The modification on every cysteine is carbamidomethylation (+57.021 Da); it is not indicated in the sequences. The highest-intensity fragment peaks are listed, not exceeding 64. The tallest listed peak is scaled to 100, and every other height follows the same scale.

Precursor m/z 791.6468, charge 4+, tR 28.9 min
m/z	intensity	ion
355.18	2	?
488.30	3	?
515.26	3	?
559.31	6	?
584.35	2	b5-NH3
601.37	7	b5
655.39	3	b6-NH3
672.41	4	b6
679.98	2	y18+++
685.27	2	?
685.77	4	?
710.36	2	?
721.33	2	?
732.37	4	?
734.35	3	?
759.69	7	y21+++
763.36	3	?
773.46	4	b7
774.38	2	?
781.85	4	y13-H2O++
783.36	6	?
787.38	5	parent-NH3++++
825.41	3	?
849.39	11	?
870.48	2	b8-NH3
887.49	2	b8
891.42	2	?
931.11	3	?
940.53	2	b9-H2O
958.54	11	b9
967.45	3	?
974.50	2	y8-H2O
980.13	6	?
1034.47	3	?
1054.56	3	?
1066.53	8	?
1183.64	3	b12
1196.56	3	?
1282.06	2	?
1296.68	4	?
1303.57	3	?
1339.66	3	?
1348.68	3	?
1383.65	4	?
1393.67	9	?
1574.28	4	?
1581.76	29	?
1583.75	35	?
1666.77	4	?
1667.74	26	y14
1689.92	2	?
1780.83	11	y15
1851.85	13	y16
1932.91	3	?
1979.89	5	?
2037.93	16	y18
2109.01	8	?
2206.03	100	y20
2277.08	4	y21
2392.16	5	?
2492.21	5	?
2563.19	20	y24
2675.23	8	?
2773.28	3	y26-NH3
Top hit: ILFNLATNAPAGEALSTNEDEKKEESDTR
Certainty: 90%
Modified residues: none; Precursor error: +8.3 ppm; Share of listed intensity explained: 53%; Bonds covered: 10 of 28; Measured neutral mass: 3162.558 Da; Residues whose order the peaks leave open: I1-L5, P10-A11, S16-R29

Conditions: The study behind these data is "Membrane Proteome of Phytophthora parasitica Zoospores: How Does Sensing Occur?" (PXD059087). The sample derives from Phytophthora nicotianae. Sample details: material: zoospore flagella membrane fraction; time: zoospore stage; medium: V8 liquid medium, then 2% water agar for 7 days, zoospores released in water; extract: membrane-enriched (Mem-PER), SDS-PAGE gel band in-gel tryptic digest. Digestion was done with trypsin. Instrument used: timsTOF Pro.